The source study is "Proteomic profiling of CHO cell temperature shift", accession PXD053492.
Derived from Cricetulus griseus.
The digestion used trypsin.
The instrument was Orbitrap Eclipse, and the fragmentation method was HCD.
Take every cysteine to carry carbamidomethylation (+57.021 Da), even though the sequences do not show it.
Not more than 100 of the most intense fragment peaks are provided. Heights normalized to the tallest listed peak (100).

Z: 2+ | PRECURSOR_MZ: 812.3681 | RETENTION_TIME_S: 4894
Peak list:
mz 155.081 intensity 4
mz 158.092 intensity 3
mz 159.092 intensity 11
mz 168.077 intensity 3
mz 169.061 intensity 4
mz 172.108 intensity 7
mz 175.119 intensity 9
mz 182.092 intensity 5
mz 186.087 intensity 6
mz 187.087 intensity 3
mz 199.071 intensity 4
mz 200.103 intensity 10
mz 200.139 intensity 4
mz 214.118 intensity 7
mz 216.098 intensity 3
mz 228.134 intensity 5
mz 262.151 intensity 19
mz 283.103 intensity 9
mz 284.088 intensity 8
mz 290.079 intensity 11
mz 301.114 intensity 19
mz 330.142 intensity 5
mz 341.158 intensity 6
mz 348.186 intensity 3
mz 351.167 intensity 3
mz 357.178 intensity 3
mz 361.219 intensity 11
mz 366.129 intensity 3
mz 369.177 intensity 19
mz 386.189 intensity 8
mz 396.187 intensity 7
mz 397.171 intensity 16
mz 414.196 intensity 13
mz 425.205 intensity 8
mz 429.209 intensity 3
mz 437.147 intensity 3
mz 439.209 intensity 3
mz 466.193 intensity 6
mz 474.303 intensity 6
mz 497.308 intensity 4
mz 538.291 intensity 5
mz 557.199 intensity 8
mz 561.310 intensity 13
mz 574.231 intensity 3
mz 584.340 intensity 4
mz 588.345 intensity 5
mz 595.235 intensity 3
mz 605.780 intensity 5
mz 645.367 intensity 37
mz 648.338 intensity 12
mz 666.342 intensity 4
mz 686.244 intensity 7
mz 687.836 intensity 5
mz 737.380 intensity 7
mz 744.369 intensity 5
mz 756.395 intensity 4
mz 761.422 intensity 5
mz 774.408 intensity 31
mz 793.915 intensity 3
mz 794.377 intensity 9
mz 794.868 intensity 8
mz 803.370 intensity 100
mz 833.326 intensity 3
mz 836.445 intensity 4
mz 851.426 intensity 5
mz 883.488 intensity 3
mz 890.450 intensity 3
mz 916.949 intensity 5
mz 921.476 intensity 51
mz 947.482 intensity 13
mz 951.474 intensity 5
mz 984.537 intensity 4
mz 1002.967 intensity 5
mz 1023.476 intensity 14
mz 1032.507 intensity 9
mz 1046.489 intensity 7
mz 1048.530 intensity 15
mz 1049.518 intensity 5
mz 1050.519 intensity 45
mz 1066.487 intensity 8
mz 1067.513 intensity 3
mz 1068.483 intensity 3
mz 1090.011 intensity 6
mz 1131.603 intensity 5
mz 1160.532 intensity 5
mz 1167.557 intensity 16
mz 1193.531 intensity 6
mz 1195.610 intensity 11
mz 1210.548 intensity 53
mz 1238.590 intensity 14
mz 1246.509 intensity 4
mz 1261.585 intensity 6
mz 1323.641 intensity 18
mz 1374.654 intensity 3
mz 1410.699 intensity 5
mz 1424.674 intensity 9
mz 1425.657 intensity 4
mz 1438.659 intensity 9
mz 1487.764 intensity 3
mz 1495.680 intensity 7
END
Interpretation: QGDLCEFEGNLVSR [0.90]
Elemental formula: C67H106N20O25S
Theoretical neutral mass: 1622.7359 Da
Mass error: -8.8 ppm
Intensity explained: 58%
Bond coverage: 13 of 13
Source protein: Mannosyltransferase (Alg12, A0A9J7GRB8)
Residues the ladder does not order: none
Peak annotations: 158.092 is a2, 168.077 is b2-H2O, 169.061 is b2-NH3, 175.119 is y1, 186.087 is b2, 200.139 is internal NL-CO, 228.134 is internal NL, 262.151 is y2, 283.103 is b3-H2O, 284.088 is b3-NH3, 290.079 is internal CE, 301.114 is b3, 361.219 is y3, 396.187 is b4-H2O, 397.171 is b4-NH3, 414.196 is b4, 437.147 is internal CEF, 474.303 is y4, 557.199 is b5-NH3, 574.231 is b5, 588.345 is y5, 605.780 is y10^2+, 645.367 is y6, 686.244 is b6-NH3, 756.395 is y7-H2O, 774.408 is y7, 803.370 is precursor-H2O^2+, 921.476 is y8, 1032.507 is y9-H2O, 1050.519 is y9, 1193.531 is y10-NH3, 1210.548 is y10, 1246.509 is b11-NH3, 1323.641 is y11, 1438.659 is y12, 1495.680 is y13
Looks chimeric with: VNSGAFTGEISPGM[Oxidation]IK (2+, m/z 812.41): 214.118 is b2, 429.209 is b5, 561.310 is y5, 648.338 is y6, 761.422 is y7, 947.482 is y9, 1048.530 is y10, 1410.699 is y14